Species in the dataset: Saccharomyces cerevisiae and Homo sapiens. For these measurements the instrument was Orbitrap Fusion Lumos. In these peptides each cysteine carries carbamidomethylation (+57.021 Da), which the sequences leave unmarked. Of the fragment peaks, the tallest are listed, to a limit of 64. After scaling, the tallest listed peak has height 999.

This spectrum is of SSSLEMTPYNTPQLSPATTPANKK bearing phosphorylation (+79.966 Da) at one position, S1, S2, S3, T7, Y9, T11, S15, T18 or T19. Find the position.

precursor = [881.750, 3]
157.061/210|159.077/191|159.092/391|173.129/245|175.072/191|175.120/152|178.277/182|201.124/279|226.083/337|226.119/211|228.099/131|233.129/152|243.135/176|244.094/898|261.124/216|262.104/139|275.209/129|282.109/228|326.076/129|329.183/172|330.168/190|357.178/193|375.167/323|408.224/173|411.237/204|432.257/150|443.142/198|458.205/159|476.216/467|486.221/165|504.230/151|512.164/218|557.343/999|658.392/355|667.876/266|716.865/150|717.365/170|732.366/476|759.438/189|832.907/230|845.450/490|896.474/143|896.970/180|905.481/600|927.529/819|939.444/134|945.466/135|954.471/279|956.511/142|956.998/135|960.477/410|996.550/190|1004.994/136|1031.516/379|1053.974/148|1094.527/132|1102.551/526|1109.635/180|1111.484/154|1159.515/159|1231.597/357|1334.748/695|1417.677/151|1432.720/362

The modification is assigned to S15: SSSLEMTPYNTPQLS[+79.9663]PATTPANKK. With the modification on S15 there is a fit to y7 at 759.438 and y9 at 927.529; with it on T18 there is not. Take y13^2 at 716.865, y10 at 1094.527 and y13 at 1432.720: this evidence fits S15 and not T11. Take y6 at 658.392, y7 at 759.438 and y9 at 927.529: this evidence fits S15 and not T19.

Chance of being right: 99%
Fragment annotation: 157.061 [b2-H2O], 173.129 [SL-CO internal], 175.072 [b2], 201.124 [SL internal], 226.119 [PQ internal], 233.129 [PY-CO internal], 243.135 [LE internal], 244.094 [b3-H2O], 261.124 [PY internal], 262.104 [b3], 275.209 [y2], 330.168 [SLE internal], 357.178 [b4-H2O], 375.167 [PYN internal], 411.237 [PANK internal], 476.216 [TPYN internal], 486.221 [b5-H2O], 504.230 [b5], 557.343 [y5], 658.392 [y6], 667.876 [y13-H3PO4^2], 716.865 [y13^2], 717.365 [y13^2 13C], 759.438 [y7], 905.481 [y17-H3PO4^2], 927.529 [y9], 945.466 [y17-H2O^2], 954.471 [y17^2], 996.550 [y10-H3PO4], 1004.994 [y18^2], 1094.527 [y10], 1109.635 [y11-H3PO4], 1334.748 [y13-H3PO4], 1432.720 [y13]